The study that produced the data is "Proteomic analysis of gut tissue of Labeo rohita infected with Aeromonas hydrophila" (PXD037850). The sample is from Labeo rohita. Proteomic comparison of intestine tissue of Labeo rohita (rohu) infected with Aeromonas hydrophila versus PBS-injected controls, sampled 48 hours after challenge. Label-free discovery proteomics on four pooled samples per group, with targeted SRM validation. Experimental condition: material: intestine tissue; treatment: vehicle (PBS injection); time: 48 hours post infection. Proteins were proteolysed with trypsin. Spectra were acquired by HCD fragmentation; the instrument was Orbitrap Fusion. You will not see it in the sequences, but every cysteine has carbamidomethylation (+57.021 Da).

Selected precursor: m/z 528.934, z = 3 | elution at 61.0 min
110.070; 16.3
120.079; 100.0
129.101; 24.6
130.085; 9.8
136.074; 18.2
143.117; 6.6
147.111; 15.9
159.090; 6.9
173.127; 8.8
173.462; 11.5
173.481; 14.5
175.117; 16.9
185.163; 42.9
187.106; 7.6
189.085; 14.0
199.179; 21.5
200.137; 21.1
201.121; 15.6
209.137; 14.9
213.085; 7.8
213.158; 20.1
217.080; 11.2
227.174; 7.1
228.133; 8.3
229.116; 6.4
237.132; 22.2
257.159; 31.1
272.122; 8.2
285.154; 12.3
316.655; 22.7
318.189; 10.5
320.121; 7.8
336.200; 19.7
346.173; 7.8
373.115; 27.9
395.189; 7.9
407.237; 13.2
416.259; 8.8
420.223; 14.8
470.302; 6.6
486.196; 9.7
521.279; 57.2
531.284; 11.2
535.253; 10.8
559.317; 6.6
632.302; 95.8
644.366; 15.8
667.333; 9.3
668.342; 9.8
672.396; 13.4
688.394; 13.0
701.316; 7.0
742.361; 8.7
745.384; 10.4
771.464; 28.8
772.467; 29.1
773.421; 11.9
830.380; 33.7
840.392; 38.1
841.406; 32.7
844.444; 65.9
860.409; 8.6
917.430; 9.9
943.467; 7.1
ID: HVVANFGDLPDCIK, probability 0.99
Mods: only the fixed ones
Chemical formula: C70H109N19O21S
Cleavages seen: 11 of 13
Measured neutral mass: 1583.780 Da
Cleavage: one end was not made by the enzyme
Explained peaks: 110.070 = immonium H | 120.079 = immonium F | 129.101 = y1-H2O | 130.085 = y1-NH3 | 147.111 = y1 | 201.121 = int. DL-CO | 209.137 = a2 | 213.085 = int. PD | 229.116 = int. DL | 237.132 = b2 | 285.154 = int. VAN | 316.655 = y5(2+) | 318.189 = b3-H2O | 320.121 = int. FGD | 336.200 = b3 | 373.115 = int. PDC | 407.237 = b4 | 420.223 = y3 | 486.196 = int. LPDC | 521.279 = b5 | 535.253 = y4 | 632.302 = y5 | 668.342 = b6 | 745.384 = y6 | 840.392 = b8 | 860.409 = y7 | 917.430 = y8